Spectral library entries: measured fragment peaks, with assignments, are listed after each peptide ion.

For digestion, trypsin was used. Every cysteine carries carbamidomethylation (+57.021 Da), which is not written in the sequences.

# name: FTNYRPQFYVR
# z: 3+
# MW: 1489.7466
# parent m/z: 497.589
M/Z | int | ion
--- | --- | ---
120.081 | 10000 | immonium F
621.822 | 4570 | y9^2
672.346 | 3809 | y10^2
769.445 | 3684 | 
176.107 | 3484 | 
199.181 | 3176 | 
221.129 | 2179 | a2
428.250 | 1597 | 
809.430 | 1295 | y6
175.119 | 1252 | y1
136.076 | 1240 | immonium Y
227.175 | 893 | 
564.800 | 887 | y8^2
244.166 | 855 | 
640.403 | 816 | 
677.345 | 685 | 
103.055 | 628 | 
249.124 | 591 | b2
613.300 | 576 | 
882.529 | 566 | 
527.317 | 459 | 
751.434 | 432 | 
663.835 | 432 | y10-NH3^2
186.092 | 415 | 
410.241 | 409 | 
677.837 | 402 | 
243.135 | 398 | 
356.217 | 397 | 
250.118 | 384 | 
897.448 | 294 | 
215.139 | 288 | 
437.253 | 276 | y3
833.461 | 267 | 
663.343 | 265 | y10-H2O^2
257.161 | 252 | y2-NH3
434.215 | 244 | int. NYR
303.146 | 239 | 
158.094 | 235 | y1-NH3
129.102 | 230 | 
584.321 | 229 | y4
$$$$
Estimated probability: 0.99

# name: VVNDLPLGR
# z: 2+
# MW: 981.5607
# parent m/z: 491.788
M/Z | int | ion
--- | --- | ---
171.149 | 10000 | a2
72.082 | 8252 | immonium V
442.278 | 5864 | y4
555.362 | 3188 | y5
199.144 | 3052 | b2
86.097 | 1879 | immonium L/I
784.432 | 1375 | y7
95.061 | 1366 | 
225.196 | 1249 | 
136.076 | 1243 | 
143.118 | 1221 | 
670.390 | 1137 | y6
112.112 | 902 | 
84.081 | 875 | 
329.143 | 869 | int. VND
129.102 | 834 | 
230.077 | 809 | int. ND
343.160 | 760 | int. NDL
147.113 | 670 | 
70.066 | 663 | immonium P
130.086 | 641 | 
232.141 | 569 | y2
651.329 | 527 | 
428.214 | 519 | b4
185.165 | 512 | 
120.081 | 491 | 
84.045 | 488 | 
345.224 | 461 | y3
175.119 | 444 | y1
313.189 | 423 | b3
122.071 | 421 | 
110.072 | 399 | 
214.119 | 378 | int. VN
87.056 | 316 | immonium N
297.132 | 304 | 
261.156 | 208 | 
310.176 | 197 | 
386.728 | 197 | 
442.219 | 197 | 
183.150 | 194 | 
$$$$
Estimated probability: 0.99

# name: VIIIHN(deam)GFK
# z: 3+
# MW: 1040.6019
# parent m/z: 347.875
M/Z | int | ion
--- | --- | ---
86.097 | 10000 | immonium L/I
199.181 | 4087 | int. II-CO
185.165 | 2910 | a2
603.289 | 2074 | y5
466.229 | 2036 | y4
302.148 | 1484 | y5^2
110.072 | 1211 | immonium H
84.081 | 1161 | immonium K-NH3
129.102 | 1154 | y1-H2O
227.175 | 1071 | int. II
351.201 | 1027 | y3
147.113 | 983 | y1
716.376 | 790 | y6
130.087 | 782 | y1-NH3
415.229 | 676 | y7^2
358.688 | 584 | y6^2
585.280 | 573 | 
251.152 | 555 | int. IH
457.185 | 489 | int. HN(deam)GF
253.094 | 434 | int. HN(deam)
120.081 | 432 | immonium F
717.371 | 415 | 
364.234 | 405 | int. IIH
213.160 | 400 | b2
448.220 | 317 | y4-H2O
156.077 | 297 | 
698.354 | 163 | 
73.085 | 158 | 
449.208 | 152 | y4-NH3
411.177 | 128 | 
471.773 | 128 | y8^2
429.189 | 120 | 
366.177 | 118 | int. IHN(deam)
234.125 | 117 | 
310.115 | 114 | int. HN(deam)G
166.061 | 112 | 
475.193 | 112 | 
382.243 | 109 | 
683.355 | 103 | 
$$$$
Estimated probability: 0.99